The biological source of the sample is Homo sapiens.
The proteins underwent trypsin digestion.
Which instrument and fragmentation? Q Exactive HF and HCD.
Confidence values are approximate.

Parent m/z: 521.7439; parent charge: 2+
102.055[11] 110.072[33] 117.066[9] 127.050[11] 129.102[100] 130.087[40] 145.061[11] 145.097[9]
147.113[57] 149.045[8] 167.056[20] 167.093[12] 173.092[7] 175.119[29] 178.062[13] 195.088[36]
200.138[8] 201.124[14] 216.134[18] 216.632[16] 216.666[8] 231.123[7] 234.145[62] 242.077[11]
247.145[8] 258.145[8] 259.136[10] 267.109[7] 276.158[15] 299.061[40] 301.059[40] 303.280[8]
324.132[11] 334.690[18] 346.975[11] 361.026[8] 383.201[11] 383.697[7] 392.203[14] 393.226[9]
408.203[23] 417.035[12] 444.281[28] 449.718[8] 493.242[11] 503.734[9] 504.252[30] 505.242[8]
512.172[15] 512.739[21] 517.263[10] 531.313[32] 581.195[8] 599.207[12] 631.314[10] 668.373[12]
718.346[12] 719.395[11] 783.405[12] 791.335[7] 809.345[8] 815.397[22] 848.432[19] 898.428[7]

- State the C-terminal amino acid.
  Lysine (K).

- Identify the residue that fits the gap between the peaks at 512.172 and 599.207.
  That is a gap of 87.035, so it matches serine (S) (residue mass 87.032).

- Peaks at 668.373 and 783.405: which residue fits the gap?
  Measured gap 115.032 versus residue mass 115.027: a match to asparagine (N) with deamidation.

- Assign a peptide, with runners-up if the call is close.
  #1 GSDN[+0.9840]HSPISK (confidence 0.99)

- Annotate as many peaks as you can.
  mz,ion
147.11,y1
234.15,y2
444.28,y4
531.31,y5
668.37,y6
334.69,y6^2
783.41,y7
392.20,y7^2
898.43,y8
449.72,y8^2
145.06,b2
512.17,b5
599.21,b6
809.35,b8
129.10,y1-18
130.09,y1-17
216.13,y2-18
383.20,y7-18^2
127.05,b2-18
242.08,b3-18
581.20,b6-18
791.34,b8-18
117.07,a2
512.74,parent-18^2
201.12,IS internal
110.07,imm. H